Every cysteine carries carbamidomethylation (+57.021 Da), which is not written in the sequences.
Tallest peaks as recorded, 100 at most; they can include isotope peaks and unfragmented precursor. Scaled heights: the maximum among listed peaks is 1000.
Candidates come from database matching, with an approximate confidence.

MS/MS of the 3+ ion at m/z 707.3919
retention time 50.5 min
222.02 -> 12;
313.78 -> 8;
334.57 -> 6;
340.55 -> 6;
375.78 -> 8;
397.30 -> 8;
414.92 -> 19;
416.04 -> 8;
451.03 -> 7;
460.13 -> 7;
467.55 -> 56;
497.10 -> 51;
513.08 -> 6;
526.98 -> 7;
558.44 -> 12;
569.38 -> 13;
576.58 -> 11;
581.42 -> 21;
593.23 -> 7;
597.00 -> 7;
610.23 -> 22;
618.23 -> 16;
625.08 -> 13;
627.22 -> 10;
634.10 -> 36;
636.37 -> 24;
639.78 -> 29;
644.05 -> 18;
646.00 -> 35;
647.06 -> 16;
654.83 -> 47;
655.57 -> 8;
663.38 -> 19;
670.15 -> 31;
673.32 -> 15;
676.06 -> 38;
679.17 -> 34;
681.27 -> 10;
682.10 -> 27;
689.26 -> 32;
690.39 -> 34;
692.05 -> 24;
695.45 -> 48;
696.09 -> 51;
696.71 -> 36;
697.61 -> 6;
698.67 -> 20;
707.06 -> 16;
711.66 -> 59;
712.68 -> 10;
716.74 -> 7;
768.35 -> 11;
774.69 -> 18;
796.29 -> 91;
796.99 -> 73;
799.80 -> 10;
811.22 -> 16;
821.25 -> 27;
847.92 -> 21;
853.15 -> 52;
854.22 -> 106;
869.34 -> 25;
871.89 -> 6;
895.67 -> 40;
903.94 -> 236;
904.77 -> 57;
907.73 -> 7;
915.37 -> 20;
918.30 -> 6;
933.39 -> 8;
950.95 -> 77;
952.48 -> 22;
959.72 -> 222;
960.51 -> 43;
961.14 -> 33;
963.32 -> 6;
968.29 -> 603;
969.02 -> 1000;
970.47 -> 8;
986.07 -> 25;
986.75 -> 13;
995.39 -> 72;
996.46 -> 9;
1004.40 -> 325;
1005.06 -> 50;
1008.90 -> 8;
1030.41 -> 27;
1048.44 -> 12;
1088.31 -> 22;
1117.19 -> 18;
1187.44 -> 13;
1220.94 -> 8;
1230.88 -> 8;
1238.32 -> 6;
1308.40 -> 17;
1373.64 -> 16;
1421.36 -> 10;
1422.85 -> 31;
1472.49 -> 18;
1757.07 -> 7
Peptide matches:
- LAETNGIIFIDEIDKITSK: confident
PTMs: none
Error: +5.9 ppm
Intensity explained: 36%
Bonds covered: 8 of 18
From protein: ATP-dependent protease ATPase subunit HslU (hslU, A0A2T5IKV0)
Location: 273-291
Protein's organism: Trichococcus patagoniensis
Stretches of unproven order: T4-N5, G6-I7, I10-D11, E12-K19
Peak assignments:
  467.55 y8(2+)
  581.42 y10(2+)
  654.83 y11(2+)
  711.66 y12(2+)
  796.29 y14(2+)
  903.94 y16(2+)
  968.29 y17(2+)
  1004.40 y18(2+)
  915.37 y8-18
  959.72 y17-18(2+) or b9

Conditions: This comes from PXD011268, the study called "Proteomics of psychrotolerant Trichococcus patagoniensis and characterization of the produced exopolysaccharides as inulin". The origin of the sample is Trichococcus patagoniensis. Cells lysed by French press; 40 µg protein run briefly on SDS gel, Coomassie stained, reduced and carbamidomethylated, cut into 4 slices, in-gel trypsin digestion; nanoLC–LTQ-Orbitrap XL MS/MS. Conditions of this sample: strain: DSM 18806T; material: cells; treatment: growth at 30 °C; extract: French press lysate, in-gel tryptic digest; fraction: gel slice b. Peptides were produced with trypsin as the protease. For these spectra the fragmentation method was CID. MS2 resolution: low (0.5 m/z tolerance).